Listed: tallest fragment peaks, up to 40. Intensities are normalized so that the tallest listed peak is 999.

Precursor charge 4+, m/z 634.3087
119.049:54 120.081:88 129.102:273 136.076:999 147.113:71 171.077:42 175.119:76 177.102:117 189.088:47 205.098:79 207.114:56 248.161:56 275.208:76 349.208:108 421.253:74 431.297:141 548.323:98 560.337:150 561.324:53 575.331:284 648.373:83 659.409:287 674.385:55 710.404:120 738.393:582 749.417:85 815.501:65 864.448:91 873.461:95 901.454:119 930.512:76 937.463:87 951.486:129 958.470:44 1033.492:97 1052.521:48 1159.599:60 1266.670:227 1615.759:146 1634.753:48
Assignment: VRFTAYYGGTGSDGGDDGVVEGVKK
Estimated confidence: 0.99
Close rivals: none in contention
Formula: C110H168N30O39
Calculated monoisotopic mass: 2533.2085 Da
Protein match: Uncharacterized protein (LOC100827723, I1IQE0)
Protein positions: 99-123
Observed mass: 2533.206 Da
Order not fixed by the main ion series: V1-A5, G9-D13, G14-D16, G18-V19, G22-V23
Assigned peaks: imm Y at 136.076, b6 at 738.393, y6 at 659.409, b5 at 575.331, y1-18 at 129.102, y5 at 560.337, y18-18 at 1615.759, y4 at 431.297, b7 at 901.454, a7 at 873.461, b2-17^2 at 120.081, y2 at 275.208, y9 at 930.512, y1 at 147.113, y8 at 815.501, y12 at 1159.599, b8 at 958.470

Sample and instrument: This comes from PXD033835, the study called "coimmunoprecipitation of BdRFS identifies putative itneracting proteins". The material is from Brachypodium distachyon. Conditions of this sample: material: leaf; health: healthy; extract: co-immunoprecipitation eluate, in-gel trypsin digest. enzyme=trypsin. What were the spectra measured on? Q Exactive HF. Charge deconvolution was applied to those fragments whose charge was readable.